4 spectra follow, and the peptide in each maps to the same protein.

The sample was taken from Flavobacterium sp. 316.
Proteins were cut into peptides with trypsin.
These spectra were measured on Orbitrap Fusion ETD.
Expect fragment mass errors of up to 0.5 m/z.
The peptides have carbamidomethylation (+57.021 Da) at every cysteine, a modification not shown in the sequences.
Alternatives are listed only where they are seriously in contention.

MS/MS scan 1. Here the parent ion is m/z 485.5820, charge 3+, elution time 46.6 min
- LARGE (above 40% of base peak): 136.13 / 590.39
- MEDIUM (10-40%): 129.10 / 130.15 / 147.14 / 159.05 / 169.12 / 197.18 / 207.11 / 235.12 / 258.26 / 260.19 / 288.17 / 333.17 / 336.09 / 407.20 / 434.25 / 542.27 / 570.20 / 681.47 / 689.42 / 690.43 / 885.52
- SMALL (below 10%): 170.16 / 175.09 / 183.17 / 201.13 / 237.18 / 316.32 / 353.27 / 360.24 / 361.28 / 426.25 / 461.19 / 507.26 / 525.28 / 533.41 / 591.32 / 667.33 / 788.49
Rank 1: AYGDYPVVGVTWK (0.99)
Assigned peaks: y(1)-H2O (129.10), immonium Y (136.13), y(1) (147.14), immonium W (159.05), a(2) (207.11), b(2) (235.12), y(2) (333.17), b(4) (407.20), y(3) (434.25), y(9)++ (525.28), y(4) (533.41), a(5) (542.27), b(5) (570.20), y(5) (590.39), y(5) 13C (591.32), b(6) (667.33), y(6) (689.42), y(6) 13C (690.43), y(7) (788.49), y(8) (885.52)

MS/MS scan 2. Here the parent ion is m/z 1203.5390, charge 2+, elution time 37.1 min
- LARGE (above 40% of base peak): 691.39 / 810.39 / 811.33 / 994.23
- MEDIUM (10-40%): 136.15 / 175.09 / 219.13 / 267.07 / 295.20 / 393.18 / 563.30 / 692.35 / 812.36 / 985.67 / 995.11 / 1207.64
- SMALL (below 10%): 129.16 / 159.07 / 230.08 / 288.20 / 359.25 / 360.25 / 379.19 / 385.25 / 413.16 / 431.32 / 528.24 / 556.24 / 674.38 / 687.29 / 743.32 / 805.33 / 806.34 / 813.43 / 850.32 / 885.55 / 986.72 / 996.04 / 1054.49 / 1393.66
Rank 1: YMYDNYYSVGTKDDPYAGRK (0.99)
Assigned peaks: y(1)-H2O (129.16), a(2) (267.07), b(2) (295.20), y(3) (360.25), y(4)-H2O (413.16), y(4) (431.32), y(6)-NH3 (674.38), b(5) (687.29), y(6) (691.39), y(6) 13C (692.35), b(12)++ (743.32), y(7) (806.34), b(6) (850.32), y(11) (1207.64), y(13) (1393.66)

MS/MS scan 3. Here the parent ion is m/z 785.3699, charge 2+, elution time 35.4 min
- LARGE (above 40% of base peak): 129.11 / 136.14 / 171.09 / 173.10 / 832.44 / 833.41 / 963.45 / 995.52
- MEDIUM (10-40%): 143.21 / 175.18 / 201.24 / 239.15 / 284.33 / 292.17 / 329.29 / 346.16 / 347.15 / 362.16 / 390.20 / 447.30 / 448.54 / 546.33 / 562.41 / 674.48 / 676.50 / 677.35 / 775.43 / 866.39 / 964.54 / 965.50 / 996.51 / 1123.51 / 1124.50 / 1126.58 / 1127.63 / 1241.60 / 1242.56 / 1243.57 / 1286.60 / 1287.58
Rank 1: TVQDYMGTQVTGNR (0.99)
Assigned peaks: immonium Y (136.14), a(2) (173.10), y(1) (175.18), b(2) (201.24), b(3) (329.29), y(3) (346.16), y(4) (447.30), y(5) (546.33), y(6) (674.48), y(12)-H2O++ (676.50), y(7) (775.43), y(8) (832.44), y(8) 13C (833.41), y(9) (963.45), y(9) 13C (964.54), b(10) (1123.51), y(10) (1126.58), y(10) 13C (1127.63), y(11) (1241.60)

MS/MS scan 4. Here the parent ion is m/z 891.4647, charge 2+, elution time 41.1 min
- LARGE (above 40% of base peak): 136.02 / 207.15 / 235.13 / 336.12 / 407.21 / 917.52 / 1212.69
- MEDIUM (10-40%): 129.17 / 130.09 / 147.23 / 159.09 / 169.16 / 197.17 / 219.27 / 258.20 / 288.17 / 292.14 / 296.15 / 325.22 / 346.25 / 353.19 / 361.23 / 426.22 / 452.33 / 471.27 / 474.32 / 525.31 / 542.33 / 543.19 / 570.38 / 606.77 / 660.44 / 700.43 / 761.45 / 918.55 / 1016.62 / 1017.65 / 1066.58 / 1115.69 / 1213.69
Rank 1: AYGDYPVVGVTWKQAK (0.99)
Assigned peaks: y(1)-H2O (129.17), immonium Y (136.02), y(1) (147.23), immonium W (159.09), a(2) (207.15), b(2) (235.13), b(3) (292.14), y(3) (346.25), b(4) (407.21), y(4) (474.32), a(5) (542.33), b(5) (570.38), y(5) (660.44), y(6) (761.45), y(8) (917.52), y(8) 13C (918.55), y(9) (1016.62), y(9) 13C (1017.65), y(10) (1115.69), y(11) (1212.69), y(11) 13C (1213.69)

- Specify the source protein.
  GldK (pkn1_2, A0A1G5KD68, Flavobacterium anhuiense).

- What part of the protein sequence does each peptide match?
  YMYDNYYSVGTKDDPYAGRK (144-163), AYGDYPVVGVTWK (267-279), AYGDYPVVGVTWKQAK (267-282), TVQDYMGTQVTGNR (449-462).

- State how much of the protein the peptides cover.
  Residue count: 50 covered of 464 total (11%).